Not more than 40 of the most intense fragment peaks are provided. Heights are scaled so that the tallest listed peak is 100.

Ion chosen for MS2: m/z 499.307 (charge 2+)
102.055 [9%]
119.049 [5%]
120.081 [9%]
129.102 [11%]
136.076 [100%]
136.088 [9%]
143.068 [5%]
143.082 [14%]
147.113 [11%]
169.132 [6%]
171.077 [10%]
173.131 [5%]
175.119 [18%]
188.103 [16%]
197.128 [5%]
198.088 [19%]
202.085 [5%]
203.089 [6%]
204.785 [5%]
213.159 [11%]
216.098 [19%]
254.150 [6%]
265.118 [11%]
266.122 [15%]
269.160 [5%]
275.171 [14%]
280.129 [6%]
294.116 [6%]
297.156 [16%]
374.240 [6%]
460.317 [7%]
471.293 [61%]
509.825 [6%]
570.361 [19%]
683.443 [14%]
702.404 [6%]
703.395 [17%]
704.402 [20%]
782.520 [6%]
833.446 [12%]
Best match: NTVIVPVGAK (99%)
Modified residues: none; Elemental formula: C45H80N12O13; Calculated mass: 996.5968 Da; Matched intensity: 39%; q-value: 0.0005; Measured neutral mass: 996.599 Da
Peak assignments:
102.055 [9%] (n/a)
119.049 [5%] (n/a)
120.081 [9%] (n/a)
129.102 [11%] (y1-H2O)
136.076 [100%] (n/a)
136.088 [9%] (n/a)
143.068 [5%] (n/a)
143.082 [14%] (n/a)
147.113 [11%] (y1)
169.132 [6%] (n/a)
171.077 [10%] (n/a)
173.131 [5%] (n/a)
175.119 [18%] (n/a)
188.103 [16%] (a2)
197.128 [5%] (n/a)
198.088 [19%] (b2-H2O)
202.085 [5%] (n/a)
203.089 [6%] (n/a)
204.785 [5%] (n/a)
213.159 [11%] (n/a)
216.098 [19%] (b2)
254.150 [6%] (internal-PVG)
265.118 [11%] (n/a)
266.122 [15%] (n/a)
269.160 [5%] (n/a)
275.171 [14%] (y3)
280.129 [6%] (n/a)
294.116 [6%] (n/a)
297.156 [16%] (b3-H2O)
374.240 [6%] (y4)
460.317 [7%] (n/a)
471.293 [61%] (y5)
509.825 [6%] (n/a)
570.361 [19%] (y6)
683.443 [14%] (y7)
702.404 [6%] (n/a)
703.395 [17%] (n/a)
704.402 [20%] (n/a)
782.520 [6%] (y8)
833.446 [12%] (n/a)

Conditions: Species in the dataset: Vibrio anguillarum and Elsinorevirus NO16. The sample: strain: NO16; material: purified virions; extract: S-Trap trypsin digestion; genome: MH730557. Proteins were subjected to digestion with trypsin. Fragmentation: HCD; instrument: Orbitrap Exploris 240.